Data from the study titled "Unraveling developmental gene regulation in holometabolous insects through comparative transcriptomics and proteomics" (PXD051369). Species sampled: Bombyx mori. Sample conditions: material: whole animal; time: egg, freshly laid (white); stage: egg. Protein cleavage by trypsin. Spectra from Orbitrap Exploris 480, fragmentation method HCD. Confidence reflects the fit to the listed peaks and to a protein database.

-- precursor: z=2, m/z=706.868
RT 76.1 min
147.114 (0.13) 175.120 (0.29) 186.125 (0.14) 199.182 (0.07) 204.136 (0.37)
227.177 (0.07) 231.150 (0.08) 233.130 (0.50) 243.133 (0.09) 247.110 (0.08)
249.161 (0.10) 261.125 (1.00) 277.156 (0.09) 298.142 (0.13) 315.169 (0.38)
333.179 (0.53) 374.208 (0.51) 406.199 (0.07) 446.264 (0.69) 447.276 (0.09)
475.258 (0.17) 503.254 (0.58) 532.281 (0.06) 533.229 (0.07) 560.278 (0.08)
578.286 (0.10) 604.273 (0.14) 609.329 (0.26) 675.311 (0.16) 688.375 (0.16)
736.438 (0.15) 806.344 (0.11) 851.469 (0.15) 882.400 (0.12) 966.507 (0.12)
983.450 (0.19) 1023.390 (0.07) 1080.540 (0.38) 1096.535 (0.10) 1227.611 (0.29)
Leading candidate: K(+57.02)FNDDFTLTVR
Estimated confidence: 85%
PTMs: carbamidomethylation on K1
Formula: C63H97N17O20
Calculated monoisotopic mass: 1411.7096 Da
Intensity explained: 14%
Bond coverage: 5 of 10
Species: Bombyx mori
Marked peaks: 175.12: y1+, 736.44: y6+, 851.47: y7+, 1080.54: y9+, 1227.61: y10+